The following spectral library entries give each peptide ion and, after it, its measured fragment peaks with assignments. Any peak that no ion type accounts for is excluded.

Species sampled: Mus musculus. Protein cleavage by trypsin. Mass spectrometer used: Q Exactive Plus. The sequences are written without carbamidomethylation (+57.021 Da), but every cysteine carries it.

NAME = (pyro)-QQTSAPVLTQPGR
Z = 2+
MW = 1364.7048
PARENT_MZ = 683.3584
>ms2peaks
101.071	0.02 (imm Q)
141.102	0.01 (internal AP-CO)
169.097	0.01 (internal AP)
169.133	0.10 (internal PV-CO)
175.119	0.08 (y1)
197.129	0.10 (internal PV)
212.102	0.05 (a2)
230.114	0.02 (internal QT)
240.097	0.20 (b2)
310.210	0.04 (internal PVL)
312.165	0.02 (y3-NH3)
313.150	0.04 (a3)
323.133	0.02 (b3-H2O)
329.192	0.24 (y3)
341.145	0.19 (b3)
410.166	0.30 (b4-H2O)
411.257	0.02 (internal PVLT)
428.173	0.02 (b4)
434.255	0.02 (y8^2)
440.228	0.02 (y4-NH3)
457.248	0.08 (y4)
481.204	0.14 (b5-H2O)
499.207	0.03 (b5)
539.317	0.02 (internal PVLTQ)
558.297	0.20 (y5)
671.382	0.19 (y6)
770.448	0.05 (y7)
849.487	0.02 (y8-H2O)
867.502	1.00 (y8)
938.531	0.08 (y9)
//
Posterior probability: 0.99

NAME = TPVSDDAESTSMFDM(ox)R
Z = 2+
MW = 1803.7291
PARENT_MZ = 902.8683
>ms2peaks
169.133	0.25 (internal PV-CO)
171.112	0.62 (a2)
175.119	0.15 (y1)
197.128	0.13 (internal PV)
199.107	1.00 (b2)
258.156	0.63 (y2-CH4SO)
298.174	0.57 (b3)
322.154	0.67 (y2)
385.209	0.13 (b4)
399.187	0.15 (internal PVSD)
668.289	0.16 (b7-H2O)
926.405	0.15 (y8-CH4SO)
990.403	0.44 (y8)
1119.448	0.14 (y9)
1126.480	0.23 (y10-CH4SO)
1190.486	0.18 (y10)
1443.566	0.79 (y13-CH4SO)
1507.578	0.75 (y13)
//
Posterior probability: 0.98

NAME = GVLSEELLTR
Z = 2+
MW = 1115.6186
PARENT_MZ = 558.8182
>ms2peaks
84.045	0.16 (imm E-H2O)
86.097	1.00 (imm L/I)
102.055	0.23 (imm E)
129.102	0.34 (a2)
157.097	0.08 (b2)
173.128	0.05 (internal LS-CO)
175.118	0.11 (y1)
185.164	0.15 (internal VL-CO)
187.144	0.11 (internal LT-CO)
197.128	0.02 (internal LT-H2O)
199.180	0.10 (internal LL-CO)
201.123	0.09 (internal LS)
213.159	0.07 (internal VL)
215.138	0.02 (internal LT)
217.081	0.02 (internal SE)
227.175	0.04 (internal LL)
243.135	0.02 (internal EL)
270.180	0.02 (b3)
276.167	0.03 (y2)
389.251	0.05 (y3)
502.334	0.07 (y4)
631.376	0.09 (y5)
760.416	0.11 (y6)
847.452	0.31 (y7)
960.538	0.09 (y8)
//
Posterior probability: 0.99

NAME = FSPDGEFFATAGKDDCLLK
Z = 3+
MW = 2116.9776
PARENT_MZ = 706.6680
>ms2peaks
147.112	0.42 (y1)
207.112	0.99 (a2)
235.107	0.41 (b2)
260.195	0.33 (y2)
270.110	0.12 (internal PDG)
302.099	0.09 (internal DGE)
304.161	1.00 (a3)
334.141	0.09 (internal GEF)
399.150	0.38 (internal PDGE)
533.312	0.16 (y4)
546.216	0.14 (internal PDGEF)
648.346	0.10 (y5)
669.846	0.12 (y12^2)
693.284	0.14 (internal PDGEFF)
763.366	0.16 (y6)
836.402	0.14 (y15^2)
891.463	0.11 (y7)
893.911	0.12 (y16^2)
948.480	0.49 (y8)
1019.512	0.30 (y9)
1120.557	0.40 (y10)
1191.595	0.40 (y11)
1338.670	0.14 (y12)
//
Posterior probability: 0.99

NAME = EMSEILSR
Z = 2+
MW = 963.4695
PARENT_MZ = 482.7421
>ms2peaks
84.045	0.30 (imm E-H2O)
86.097	0.92 (imm L/I)
102.055	0.33 (a1)
104.053	0.18 (imm M)
112.087	0.04 (imm R-NH3)
158.093	0.09 (y1-NH3)
175.119	0.48 (y1)
189.086	0.15 (internal SE-CO)
199.071	0.28 (internal SE-H2O)
217.082	0.40 (internal SE)
233.095	0.50 (a2)
243.080	0.12 (b2-H2O)
245.125	0.10 (y2-NH3)
261.091	0.09 (b2)
262.150	0.50 (y2)
330.111	0.17 (b3-H2O)
330.167	0.07 (internal SEI)
375.234	0.83 (y3)
459.156	0.07 (b4-H2O)
488.318	0.80 (y4)
599.351	0.12 (y5-H2O)
617.359	0.24 (y5)
686.385	0.04 (y6-H2O)
704.391	1.00 (y6)
//
Posterior probability: 0.99